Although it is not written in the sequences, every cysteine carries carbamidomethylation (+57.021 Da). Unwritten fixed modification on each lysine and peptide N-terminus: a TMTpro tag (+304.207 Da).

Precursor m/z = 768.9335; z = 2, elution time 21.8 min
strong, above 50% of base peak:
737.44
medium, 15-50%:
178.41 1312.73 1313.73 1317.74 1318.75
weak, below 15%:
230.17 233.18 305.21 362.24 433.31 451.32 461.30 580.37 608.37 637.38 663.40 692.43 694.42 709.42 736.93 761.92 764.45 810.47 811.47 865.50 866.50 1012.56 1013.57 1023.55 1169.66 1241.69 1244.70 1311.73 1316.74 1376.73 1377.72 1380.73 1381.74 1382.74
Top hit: GVFTTM(+15.99)EK
Assignment confidence: probable
Modifications: oxidation on M6; Share of listed intensity explained: 19%; Bonds covered: 7 of 7; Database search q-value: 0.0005; From protein: Glyceraldehyde-3-phosphate dehydrogenase (GAPDH, P04406); Protein's organism: Homo sapiens; Specificity: one end was not made by the enzyme
Fragment annotation: 305.21 intact tag | 362.24 b1 | 433.31 a2 | 451.32 y1 | 461.30 b2 | 580.37 y2 | 608.37 b3 | 663.40 y3-CH4SO | 709.42 b4 | 736.93 parent-CH4SO(2+) | 764.45 y4-CH4SO | 810.47 b5 | 865.50 y5-CH4SO | 866.50 y5-CH4SO iso1 | 1012.56 y6-CH4SO

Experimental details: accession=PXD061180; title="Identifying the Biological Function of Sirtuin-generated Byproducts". The origin of the sample is Homo sapiens. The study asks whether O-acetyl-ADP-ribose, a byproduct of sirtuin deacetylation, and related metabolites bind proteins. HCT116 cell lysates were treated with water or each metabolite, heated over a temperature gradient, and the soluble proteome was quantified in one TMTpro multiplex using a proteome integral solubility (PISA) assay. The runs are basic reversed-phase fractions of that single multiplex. Experimental condition: strain: HCT116; material: cell lysate; extract: soluble fraction after 48-58 °C heat gradient; multiplexed treatments: water control, O-acetyl-ADP-ribose, ADP-ribose, nicotinamide, NAD, AMP (1 mM each). Enzyme used for proteolysis: trypsin. The instrument was Orbitrap Fusion Lumos, and the fragmentation method was HCD.